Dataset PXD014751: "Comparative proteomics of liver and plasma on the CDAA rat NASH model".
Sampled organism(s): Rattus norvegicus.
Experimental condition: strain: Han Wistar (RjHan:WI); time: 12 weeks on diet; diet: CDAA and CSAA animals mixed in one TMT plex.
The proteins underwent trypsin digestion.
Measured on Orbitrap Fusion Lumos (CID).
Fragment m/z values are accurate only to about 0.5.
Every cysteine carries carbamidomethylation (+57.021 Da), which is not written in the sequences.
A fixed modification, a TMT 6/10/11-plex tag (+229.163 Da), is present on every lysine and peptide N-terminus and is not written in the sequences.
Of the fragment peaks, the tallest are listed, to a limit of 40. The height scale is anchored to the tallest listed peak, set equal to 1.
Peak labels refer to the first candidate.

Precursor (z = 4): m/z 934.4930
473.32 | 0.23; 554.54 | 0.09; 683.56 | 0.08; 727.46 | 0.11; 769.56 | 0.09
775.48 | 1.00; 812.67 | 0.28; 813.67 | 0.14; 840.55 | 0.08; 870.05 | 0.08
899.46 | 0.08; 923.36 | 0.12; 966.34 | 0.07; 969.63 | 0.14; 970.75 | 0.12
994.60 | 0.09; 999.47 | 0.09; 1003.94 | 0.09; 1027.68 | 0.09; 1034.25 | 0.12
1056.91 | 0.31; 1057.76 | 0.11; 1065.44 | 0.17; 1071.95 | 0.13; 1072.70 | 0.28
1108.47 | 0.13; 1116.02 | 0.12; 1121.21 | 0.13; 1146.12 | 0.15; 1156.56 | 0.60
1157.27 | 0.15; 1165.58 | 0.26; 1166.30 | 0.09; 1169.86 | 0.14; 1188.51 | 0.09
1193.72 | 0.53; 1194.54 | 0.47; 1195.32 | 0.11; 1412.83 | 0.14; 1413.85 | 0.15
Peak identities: 554.54 = y5²⁺, 683.56 = y7²⁺, 870.05 = y10²⁺, 775.48 = y15³⁺, 1003.94 = y22³⁺, 727.46 = b5, 840.55 = b6, 969.63 = b7, 1412.83 = b12, 999.47 = b17²⁺, 1056.91 = b18²⁺, 1121.21 = b19²⁺, 1071.95 = b25³⁺, 812.67 = y9²⁺ or a6, 1034.25 = b24³⁺ or y13²⁺, 1413.85 = b12 isotope
Candidate sequences:
#1 ALELAIEAGAEDVREAEDEEEEKNLFK, 99%
Precursor mass error: -2.1 ppm | Share of listed intensity explained: 41% | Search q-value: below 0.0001 | Source protein: Translational activator of cytochrome c oxidase 1 (Taco1, B2RYT9) | Position in protein: 203-229 | Protein's organism: Rattus norvegicus | Neutral mass: 3733.943 Da